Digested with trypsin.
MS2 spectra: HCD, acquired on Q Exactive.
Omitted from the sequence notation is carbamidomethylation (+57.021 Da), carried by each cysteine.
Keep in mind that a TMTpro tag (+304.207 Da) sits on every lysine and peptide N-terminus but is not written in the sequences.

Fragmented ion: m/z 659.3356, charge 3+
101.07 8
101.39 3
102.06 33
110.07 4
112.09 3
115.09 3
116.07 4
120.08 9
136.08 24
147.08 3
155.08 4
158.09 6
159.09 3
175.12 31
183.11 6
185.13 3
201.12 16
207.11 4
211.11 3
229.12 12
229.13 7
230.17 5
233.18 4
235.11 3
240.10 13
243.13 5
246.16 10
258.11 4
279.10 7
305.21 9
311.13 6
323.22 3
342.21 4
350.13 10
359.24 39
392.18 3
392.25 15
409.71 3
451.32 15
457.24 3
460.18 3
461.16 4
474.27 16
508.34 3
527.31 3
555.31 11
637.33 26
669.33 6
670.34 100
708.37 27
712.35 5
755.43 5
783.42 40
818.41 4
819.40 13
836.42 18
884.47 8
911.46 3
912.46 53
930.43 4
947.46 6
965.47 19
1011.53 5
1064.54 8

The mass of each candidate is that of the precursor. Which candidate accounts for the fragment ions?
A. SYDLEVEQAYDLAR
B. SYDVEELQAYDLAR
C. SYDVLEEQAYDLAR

Choice A, SYDLEVEQAYDLAR. Looking at matched b and y ions, we get 15 for A, 10 for B and 12 for C.

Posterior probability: 99%
Explained peaks:
* 175.12 = y1
* 246.16 = y2
* 359.24 = y3
* 474.27 = y4
* 637.33 = y5
* 708.37 = y6
* 836.42 = y7
* 965.47 = y8
* 1064.54 = y9
* 392.25 = b1
* 555.31 = b2
* 670.34 = b3
* 783.42 = b4
* 912.46 = b5
* 1011.53 = b6
* 158.09 = y1-NH3
* 229.13 = y2-NH3
* 342.21 = y3-NH3
* 457.24 = y4-NH3
* 818.41 = y7-H2O
* 819.40 = y7-NH3
* 409.71 = y7-H2O++
* 947.46 = y8-H2O
* 527.31 = a2
* 755.43 = a4
* 884.47 = a5
* 185.13 = int(LA)
* 201.12 = int(DL-CO)
* 207.11 = int(AY-CO)
* 229.12 = int(DL)
* 235.11 = int(AY)
* 240.10 = int(EQ-H2O)
* 243.13 = int(LE)
* 258.11 = int(EQ)
* 279.10 = int(YD)
* 350.13 = int(AYD)
* 392.18 = int(YDL)
* 101.07 = Imm-Q
* 102.06 = Imm-E
* 112.09 = Imm-R-NH3
* 136.08 = Imm-Y
* 305.21 = cleaved tag